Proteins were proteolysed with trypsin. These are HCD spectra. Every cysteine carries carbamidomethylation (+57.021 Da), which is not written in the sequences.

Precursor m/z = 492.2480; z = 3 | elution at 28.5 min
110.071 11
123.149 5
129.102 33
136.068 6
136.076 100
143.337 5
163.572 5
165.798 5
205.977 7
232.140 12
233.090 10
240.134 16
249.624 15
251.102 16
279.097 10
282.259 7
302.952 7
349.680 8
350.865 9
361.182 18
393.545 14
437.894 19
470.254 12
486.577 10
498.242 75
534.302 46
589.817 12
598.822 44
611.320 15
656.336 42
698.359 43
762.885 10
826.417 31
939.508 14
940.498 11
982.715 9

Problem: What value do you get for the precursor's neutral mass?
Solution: 1473.722 Da, i.e. (m/z − 1.00728) × 3.

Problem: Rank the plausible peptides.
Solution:
* YDEKLQSLHEGR (99%)

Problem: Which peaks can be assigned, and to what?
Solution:
* 110.07 = H immonium
* 136.08 = Y immonium
* 232.14 = y2
* 249.62 = y4++
* 251.10 = a2
* 279.10 = b2
* 349.68 = y6++
* 361.18 = y3
* 437.89 = y11+++
* 470.25 = y8++
* 486.58 = precursor-NH3+++
* 498.24 = y4
* 534.30 = y9++
* 589.82 = y10-H2O++
* 598.82 = y10++
* 611.32 = y5
* 656.34 = y11++
* 698.36 = y6
* 826.42 = y7
* 939.51 = y8